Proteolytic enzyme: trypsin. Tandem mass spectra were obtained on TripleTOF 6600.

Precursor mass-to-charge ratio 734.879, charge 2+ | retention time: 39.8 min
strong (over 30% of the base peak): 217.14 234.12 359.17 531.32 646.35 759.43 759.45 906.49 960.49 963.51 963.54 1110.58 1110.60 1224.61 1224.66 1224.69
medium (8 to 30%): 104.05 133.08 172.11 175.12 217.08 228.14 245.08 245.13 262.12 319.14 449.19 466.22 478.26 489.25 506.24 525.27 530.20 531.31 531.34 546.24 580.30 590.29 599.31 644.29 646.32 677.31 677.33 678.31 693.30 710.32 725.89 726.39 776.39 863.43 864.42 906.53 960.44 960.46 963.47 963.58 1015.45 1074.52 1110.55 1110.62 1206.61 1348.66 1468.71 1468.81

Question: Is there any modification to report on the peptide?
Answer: No reportable modification.

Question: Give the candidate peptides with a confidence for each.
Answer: MINFGFLDGSVIR - 99%

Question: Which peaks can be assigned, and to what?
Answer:
immonium M 104.05
y(1) 175.12
a(2) 217.14
b(2) 245.13
b(3) 359.17
b(4) 506.24
y(5) 531.32
b(5)-NH3 546.24
y(6) 646.35
b(6)-NH3 693.30
b(6) 710.32
precursor-H2O²⁺ 725.89
precursor-H2O²⁺ isotope 726.39
y(7) 759.43
y(8) 906.49
y(9) 963.54
y(10) 1110.60
y(11)-H2O 1206.61
y(11) 1224.66

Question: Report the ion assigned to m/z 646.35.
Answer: Peak at m/z 646.35, assigned y(6): the last 6 residues (DGSVIR), charge 1+.

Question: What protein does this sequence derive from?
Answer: Trypsin (X801_04015, A0A1S8X055), residues 161 to 173; number of other genes with the same peptide: 1.